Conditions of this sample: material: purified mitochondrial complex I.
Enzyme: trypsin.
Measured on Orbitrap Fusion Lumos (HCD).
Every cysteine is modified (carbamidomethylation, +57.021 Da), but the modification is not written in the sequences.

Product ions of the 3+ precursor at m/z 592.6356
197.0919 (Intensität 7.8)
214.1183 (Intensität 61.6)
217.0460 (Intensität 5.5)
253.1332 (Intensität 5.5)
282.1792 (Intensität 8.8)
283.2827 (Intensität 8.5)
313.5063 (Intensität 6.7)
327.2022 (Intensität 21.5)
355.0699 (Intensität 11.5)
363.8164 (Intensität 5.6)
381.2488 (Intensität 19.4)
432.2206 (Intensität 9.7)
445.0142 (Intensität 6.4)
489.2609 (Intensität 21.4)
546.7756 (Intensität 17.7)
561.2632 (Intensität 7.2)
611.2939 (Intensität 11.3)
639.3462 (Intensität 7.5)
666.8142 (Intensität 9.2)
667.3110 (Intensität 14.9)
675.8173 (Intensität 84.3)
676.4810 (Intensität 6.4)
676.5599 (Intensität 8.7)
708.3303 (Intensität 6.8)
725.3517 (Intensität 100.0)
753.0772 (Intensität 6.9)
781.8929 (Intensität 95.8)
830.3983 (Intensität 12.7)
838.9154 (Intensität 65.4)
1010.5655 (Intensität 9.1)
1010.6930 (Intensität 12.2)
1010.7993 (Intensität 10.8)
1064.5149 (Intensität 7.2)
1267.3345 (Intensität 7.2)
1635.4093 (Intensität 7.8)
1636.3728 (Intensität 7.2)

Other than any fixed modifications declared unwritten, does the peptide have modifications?
None.

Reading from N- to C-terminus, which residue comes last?
Arginine, R.

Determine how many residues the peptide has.
Length: 15 residues.

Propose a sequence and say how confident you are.
VNLVEEDRLFEGAER, 0.99

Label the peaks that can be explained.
[(725.35, "y12++"), (781.89, "y13++"), (675.82, "y11++"), (838.92, "y14++"), (214.12, "b2+"), (327.20, "b3+"), (489.26, "y8++"), (546.78, "y9++"), (667.31, "y11-H2O++ iso1"), (830.40, "y14-NH3++"), (611.29, "y10++"), (432.22, "y4+"), (666.81, "y11-H2O++"), (197.09, "b2-NH3+"), (561.26, "y5+"), (708.33, "y6+")]